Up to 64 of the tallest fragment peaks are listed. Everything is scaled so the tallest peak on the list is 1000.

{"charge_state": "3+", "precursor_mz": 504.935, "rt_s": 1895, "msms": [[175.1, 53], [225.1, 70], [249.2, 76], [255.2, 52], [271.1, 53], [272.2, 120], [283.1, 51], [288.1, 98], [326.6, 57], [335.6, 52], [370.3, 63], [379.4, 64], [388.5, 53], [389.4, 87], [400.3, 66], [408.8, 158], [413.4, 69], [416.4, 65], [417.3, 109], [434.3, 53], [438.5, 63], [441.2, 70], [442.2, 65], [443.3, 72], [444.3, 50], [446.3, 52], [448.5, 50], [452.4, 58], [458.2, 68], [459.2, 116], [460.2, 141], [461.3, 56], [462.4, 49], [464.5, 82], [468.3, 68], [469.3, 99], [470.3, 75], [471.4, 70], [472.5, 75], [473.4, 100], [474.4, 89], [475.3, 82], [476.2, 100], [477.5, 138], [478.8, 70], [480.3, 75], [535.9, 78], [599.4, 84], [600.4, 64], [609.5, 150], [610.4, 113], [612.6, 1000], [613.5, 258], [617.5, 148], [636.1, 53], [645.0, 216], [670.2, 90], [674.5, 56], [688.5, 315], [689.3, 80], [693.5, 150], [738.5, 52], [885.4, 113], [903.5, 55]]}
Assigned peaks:
b(12)-H2O(2+)	612.6
y(13)(2+) or b(7)	688.5
y(12)(2+)	645.0
y(11)(2+)	609.5
b(6)	617.5
y(2)	272.2
b(9)-H2O	885.4
b(13)(2+)	670.2
b(6)-H2O	599.4
y(10)(2+)	535.9
b(4)	443.3
b(2)	225.1
y(7)(2+)	413.4
y(3)	400.3
b(9)(2+)	452.4
b(9)	903.5
y(1)	175.1
b(8)(2+)	388.5
y(6)	738.5
y(2)-NH3	255.2
Top candidate: HSAFSSASQLPKPR
Reliability: high, 99%
Other possibilities: none found
PTMs: none | Molecular formula: C66H105N21O20 | Theoretical neutral mass: 1511.7845 Da | Matched intensity: 44% | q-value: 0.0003 | Taxon: Trypanosoma cruzi | Observed mass: 1511.783 Da | Order not fixed by the main ion series: H1-S2, L10-P11

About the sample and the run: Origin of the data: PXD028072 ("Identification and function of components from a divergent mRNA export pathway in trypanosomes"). The sample comes from Trypanosoma cruzi Dm28c. enzyme=trypsin. What were the spectra measured on? LTQ Orbitrap XL ETD. Low-resolution MS/MS; allow 0.5 m/z on fragment masses.